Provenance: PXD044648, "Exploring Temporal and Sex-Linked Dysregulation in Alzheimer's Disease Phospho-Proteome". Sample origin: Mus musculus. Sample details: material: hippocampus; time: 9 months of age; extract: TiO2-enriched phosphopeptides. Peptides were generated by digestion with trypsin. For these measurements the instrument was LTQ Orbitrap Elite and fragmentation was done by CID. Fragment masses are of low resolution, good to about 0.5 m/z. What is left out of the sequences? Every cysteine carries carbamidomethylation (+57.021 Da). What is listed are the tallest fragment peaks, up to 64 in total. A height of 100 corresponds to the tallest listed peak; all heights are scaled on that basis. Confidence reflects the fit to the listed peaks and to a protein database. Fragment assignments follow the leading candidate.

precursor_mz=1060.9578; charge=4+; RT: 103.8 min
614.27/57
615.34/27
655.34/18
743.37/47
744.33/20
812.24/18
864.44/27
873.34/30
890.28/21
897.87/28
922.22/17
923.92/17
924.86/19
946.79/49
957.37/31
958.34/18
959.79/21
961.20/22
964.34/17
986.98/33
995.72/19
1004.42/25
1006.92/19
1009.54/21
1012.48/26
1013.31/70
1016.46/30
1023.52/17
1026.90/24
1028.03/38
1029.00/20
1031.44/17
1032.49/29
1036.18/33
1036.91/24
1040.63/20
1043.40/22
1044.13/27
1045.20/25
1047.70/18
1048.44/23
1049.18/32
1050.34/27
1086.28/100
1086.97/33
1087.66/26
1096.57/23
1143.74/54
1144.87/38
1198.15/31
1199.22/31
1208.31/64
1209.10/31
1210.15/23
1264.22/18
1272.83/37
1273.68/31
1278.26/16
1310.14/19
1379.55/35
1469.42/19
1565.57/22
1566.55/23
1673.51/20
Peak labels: y6 at 614.27, y6 13C at 615.34, y7 at 743.37, y8-NH3 at 873.34, y8 at 890.28, y17 2+ at 923.92, b10 at 957.37, b10 13C at 958.34, y9 at 961.20, y10-NH3 at 1031.44, y10 at 1048.44, y21 2+ at 1086.28, y22 2+ at 1143.74, b23 2+ at 1198.15, y23 2+ at 1208.31, y24 2+ at 1272.83
Match: DVAGASWGNVS[+79.9663]GEEEEEEDGPAVLVEQLTDSAM[+15.9949]EPTGPSR
Assignment confidence: likely
Alternative assignments: DVAGAS[+79.9663]WGNVSGEEEEEEDGPAVLVEQLTDSAM[+15.9949]EPTGPSR (long shot)
Same sequence; the site is what is uncertain.
Source protein: Guanine nucleotide-binding protein-like 1 (Gnl1, P36916) | Taxon: Mus musculus